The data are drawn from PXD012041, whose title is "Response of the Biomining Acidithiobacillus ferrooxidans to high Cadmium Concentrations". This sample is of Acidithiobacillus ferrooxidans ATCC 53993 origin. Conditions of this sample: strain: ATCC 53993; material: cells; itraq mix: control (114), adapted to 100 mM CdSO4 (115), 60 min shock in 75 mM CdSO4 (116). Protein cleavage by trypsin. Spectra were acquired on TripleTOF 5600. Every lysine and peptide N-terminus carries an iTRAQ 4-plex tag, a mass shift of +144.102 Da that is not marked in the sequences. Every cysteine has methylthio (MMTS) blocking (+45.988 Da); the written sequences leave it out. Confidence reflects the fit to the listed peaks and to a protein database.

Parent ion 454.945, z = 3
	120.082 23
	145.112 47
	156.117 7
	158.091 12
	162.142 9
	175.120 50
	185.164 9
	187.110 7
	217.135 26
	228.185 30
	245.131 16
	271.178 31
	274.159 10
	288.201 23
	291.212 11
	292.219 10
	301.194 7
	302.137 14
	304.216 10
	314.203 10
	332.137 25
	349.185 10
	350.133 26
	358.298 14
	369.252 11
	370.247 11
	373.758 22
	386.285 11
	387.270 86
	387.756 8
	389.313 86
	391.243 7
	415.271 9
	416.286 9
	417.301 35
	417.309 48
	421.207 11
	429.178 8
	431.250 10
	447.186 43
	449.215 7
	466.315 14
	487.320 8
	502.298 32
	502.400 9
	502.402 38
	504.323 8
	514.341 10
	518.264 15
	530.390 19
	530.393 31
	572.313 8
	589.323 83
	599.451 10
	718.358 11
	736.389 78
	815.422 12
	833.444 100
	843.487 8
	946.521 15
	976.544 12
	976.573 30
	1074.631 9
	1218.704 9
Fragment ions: {"175.120": "y1", "288.201": "y2", "387.270": "y3", "502.298": "y4", "589.323": "y5", "736.389": "y6", "833.444": "y7", "946.521": "y8", "417.309": "b1", "530.390": "b2", "387.756": "b4^2", "976.573": "b6", "158.091": "y1-17", "271.178": "y2-17", "370.247": "y3-17", "572.313": "y5-17", "815.422": "y7-18", "389.313": "a1", "502.400": "a2", "599.451": "a3", "350.133": "FSD internal", "447.186": "PFSD internal", "120.082": "imm F"}
Peptide: KLPFSDVLR
Assignment confidence: 99%
Modified residues: only the fixed ones | Formula: C58[13C]6H107N15[15N]2O15 | Explained intensity: 59% | Bond coverage: 8 of 8 | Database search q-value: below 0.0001 | Protein match: Uncharacterized protein (DN052_09155, A0A2W1K248) | Location: 51-59 | Organism: Acidithiobacillus ferrooxidans